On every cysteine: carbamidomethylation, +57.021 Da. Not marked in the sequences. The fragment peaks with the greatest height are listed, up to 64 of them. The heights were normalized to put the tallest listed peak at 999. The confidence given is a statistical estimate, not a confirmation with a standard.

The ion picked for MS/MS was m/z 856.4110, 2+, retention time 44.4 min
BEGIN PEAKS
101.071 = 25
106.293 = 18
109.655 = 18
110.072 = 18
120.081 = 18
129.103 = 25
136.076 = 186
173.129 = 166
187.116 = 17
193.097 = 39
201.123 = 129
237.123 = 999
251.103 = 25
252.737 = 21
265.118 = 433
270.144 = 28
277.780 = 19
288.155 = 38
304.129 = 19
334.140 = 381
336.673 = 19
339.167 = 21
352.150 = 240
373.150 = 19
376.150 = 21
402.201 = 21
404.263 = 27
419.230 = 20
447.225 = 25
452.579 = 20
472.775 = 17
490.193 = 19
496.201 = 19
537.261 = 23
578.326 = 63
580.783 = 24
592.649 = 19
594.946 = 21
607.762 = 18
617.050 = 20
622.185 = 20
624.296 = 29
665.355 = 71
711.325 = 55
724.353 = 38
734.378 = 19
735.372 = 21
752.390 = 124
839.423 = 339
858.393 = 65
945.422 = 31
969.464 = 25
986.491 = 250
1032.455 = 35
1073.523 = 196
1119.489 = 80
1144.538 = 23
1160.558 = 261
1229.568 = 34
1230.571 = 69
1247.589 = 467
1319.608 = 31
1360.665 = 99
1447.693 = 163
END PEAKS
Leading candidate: TYSLSSSFSSSSSTRK 0.99
Molecular formula: C71H114N20O29
Precursor error: +0.8 ppm
Share of listed intensity explained: 86%
Backbone bonds with an ion: 11 of 15
Protein match: Cyclin-T1 (CCNT1, O60563)
Location: 558-573
Species: Homo sapiens
Precursor neutral mass: 1710.807 Da
Stretches of unproven order: T1-Y2, T14-K16
Marked peaks: 120.081 (imm F), 129.103 (y_1-H2O), 136.076 (imm Y), 173.129 (internal SL-CO), 201.123 (internal SL), 237.123 (a_2), 251.103 (internal YS), 265.118 (b_2), 270.144 (internal SLS-H2O), 288.155 (internal SLS), 334.140 (b_3-H2O), 352.150 (b_3), 404.263 (y_3), 447.225 (b_4-H2O), 537.261 (y_10(2+)), 578.326 (y_5), 580.783 (y_11(2+)), 624.296 (y_12(2+)), 665.355 (y_6), 724.353 (y_14(2+)), 734.378 (y_7-H2O), 735.372 (y_7-NH3), 752.390 (y_7), 839.423 (y_8), 969.464 (y_9-NH3), 986.491 (y_9), 1073.523 (y_10), 1160.558 (y_11), 1229.568 (y_12-H2O), 1230.571 (y_12-NH3), 1247.589 (y_12), 1360.665 (y_13), 1447.693 (y_14)

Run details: Source organism: Homo sapiens. Recorded for this sample: material: cells; method: Q Exactive LC-MS/MS. How were the ions fragmented? By HCD.